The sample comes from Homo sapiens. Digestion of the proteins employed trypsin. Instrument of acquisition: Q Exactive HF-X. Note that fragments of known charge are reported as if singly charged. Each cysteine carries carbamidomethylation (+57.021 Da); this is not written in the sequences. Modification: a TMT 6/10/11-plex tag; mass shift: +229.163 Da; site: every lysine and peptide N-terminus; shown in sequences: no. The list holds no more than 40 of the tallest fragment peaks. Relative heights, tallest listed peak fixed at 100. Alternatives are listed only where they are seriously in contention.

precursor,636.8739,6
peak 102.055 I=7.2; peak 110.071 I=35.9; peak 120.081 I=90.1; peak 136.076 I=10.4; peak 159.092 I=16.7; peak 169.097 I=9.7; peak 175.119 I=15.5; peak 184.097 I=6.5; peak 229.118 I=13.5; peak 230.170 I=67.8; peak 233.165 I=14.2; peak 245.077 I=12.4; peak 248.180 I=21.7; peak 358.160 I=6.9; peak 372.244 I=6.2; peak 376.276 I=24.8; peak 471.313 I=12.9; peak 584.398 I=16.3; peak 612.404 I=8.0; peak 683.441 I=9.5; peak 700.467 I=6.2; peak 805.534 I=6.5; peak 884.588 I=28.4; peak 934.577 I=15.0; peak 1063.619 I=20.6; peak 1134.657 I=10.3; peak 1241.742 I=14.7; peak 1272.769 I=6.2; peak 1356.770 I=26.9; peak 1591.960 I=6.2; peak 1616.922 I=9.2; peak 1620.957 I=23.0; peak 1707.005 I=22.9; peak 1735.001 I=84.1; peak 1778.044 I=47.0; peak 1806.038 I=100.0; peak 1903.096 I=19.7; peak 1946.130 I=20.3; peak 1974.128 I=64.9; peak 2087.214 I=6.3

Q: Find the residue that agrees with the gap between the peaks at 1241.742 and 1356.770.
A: The spacing of 115.028 matches aspartate (D), whose residue mass is 115.027.

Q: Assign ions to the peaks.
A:
y1 +R	175.119
y4 +APK	700.467
y6 +AI	884.588
y9 +ELD	1241.742
y10 +D	1356.770
y12 +FI	1616.922
b3 +KAF	805.534
b4 +E	934.577
b5 +E	1063.619
b6 +A	1134.657
b8 +EK	1620.957
b9 +N	1735.001
b10 +A	1806.038
b11 +P	1903.096
b12 +A	1974.128
b13 +I	2087.214
y3-NH3	612.404
y4-NH3	683.441
a9	1707.005
a10	1778.044
a12	1946.130
AP internal	169.097
ID internal	229.118
DE internal	245.077
IDE internal	358.160
E immonium	102.055
F immonium	120.081
cleaved tag	230.170

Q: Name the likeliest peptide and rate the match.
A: KAFEEAEKNAPAIIFIDELDAIAPKR (0.99)

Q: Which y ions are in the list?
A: y1, y4, y6, y9, y10 and y12.

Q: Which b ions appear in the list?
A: b3, b4, b5, b6, b8, b9, b10, b11, b12 and b13.